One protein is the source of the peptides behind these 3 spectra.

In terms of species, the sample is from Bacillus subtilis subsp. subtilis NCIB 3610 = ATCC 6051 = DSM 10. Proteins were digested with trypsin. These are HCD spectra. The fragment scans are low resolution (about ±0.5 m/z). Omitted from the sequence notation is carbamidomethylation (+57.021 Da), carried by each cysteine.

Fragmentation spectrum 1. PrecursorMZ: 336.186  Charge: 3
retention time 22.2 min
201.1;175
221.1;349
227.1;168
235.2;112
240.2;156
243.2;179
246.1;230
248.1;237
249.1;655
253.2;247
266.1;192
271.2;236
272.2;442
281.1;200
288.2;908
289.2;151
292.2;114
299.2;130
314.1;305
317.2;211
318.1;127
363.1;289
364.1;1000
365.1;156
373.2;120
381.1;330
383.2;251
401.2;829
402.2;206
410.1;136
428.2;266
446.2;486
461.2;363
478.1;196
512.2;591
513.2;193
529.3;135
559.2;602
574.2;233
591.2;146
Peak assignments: 288.2 y2 +LR, 401.2 y3 +L, 529.3 y4 +Q, 314.1 y5(2+) +P, 266.1 b2 +QH, 381.1 b3 +D, 478.1 b4 +P, 383.2 y3-18, 248.1 b2-18, 363.1 b3-18, 402.2 y3 M+1
Possible identities:
- QHDPQLLR (prob. 98%)

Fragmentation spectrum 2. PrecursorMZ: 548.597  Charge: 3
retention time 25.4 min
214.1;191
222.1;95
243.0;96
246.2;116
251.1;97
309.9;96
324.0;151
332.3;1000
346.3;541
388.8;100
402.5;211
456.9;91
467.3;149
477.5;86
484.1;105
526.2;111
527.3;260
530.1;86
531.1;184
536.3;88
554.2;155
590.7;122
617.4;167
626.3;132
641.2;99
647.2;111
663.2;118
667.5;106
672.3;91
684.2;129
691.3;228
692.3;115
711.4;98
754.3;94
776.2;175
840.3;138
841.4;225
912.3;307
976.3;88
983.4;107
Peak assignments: 246.2 y2 +VK, 711.4 y6, 840.3 y7 +E, 667.5 y11(2+), 214.1 b2 +GR, 554.2 b5 +PGW, 691.3 b6 +H, 346.3 b6(2+), 402.5 b7(2+) +I, 467.3 b8(2+) +E, 590.7 b10(2+) +CS, 626.3 b11(2+) +A, 536.3 b5-18, 617.4 b11-18(2+), 526.2 a5, 477.5 y12(3+) or y8(2+), 692.3 b6 M+1
Possible identities:
- GRPGWHIECSAM(+15.99)VK (prob. 99%)

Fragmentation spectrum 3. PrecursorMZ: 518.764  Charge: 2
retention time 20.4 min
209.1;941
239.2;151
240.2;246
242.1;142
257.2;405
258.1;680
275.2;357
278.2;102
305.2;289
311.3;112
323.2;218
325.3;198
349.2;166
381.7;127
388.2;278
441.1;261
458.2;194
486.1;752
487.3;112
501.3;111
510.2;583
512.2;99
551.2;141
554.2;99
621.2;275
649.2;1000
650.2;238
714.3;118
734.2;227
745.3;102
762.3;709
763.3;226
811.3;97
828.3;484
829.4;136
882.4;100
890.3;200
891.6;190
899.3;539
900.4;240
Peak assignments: 275.2 y2 +QK, 388.2 y3 +L, 551.2 y4 +Y, 714.3 y5 +Y, 828.3 y6 +N, 899.3 y7 +A, 209.1 b2 +HA, 323.2 b3 +N, 486.1 b4 +Y, 649.2 b5 +Y, 762.3 b6 +L, 381.7 b6(2+), 890.3 b7 +Q, 257.2 y2-18, 258.1 y2-17, 882.4 y7-17, 745.3 b6-17, 458.2 a4, 621.2 a5, 487.3 b4 M+1, 650.2 b5 M+1, 763.3 b6 M+1, 829.4 y6 M+1, 900.4 y7 M+1
Possible identities:
- HANYYLQK (prob. 99%)

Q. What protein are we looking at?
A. Cysteine--tRNA ligase (cysS, Q06752).

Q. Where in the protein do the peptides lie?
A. GRPGWHIECSAMVK (201-214), QHDPQLLR (283-290), HANYYLQK (377-384).

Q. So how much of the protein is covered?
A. Sequence coverage: 30/466 residues, 6%.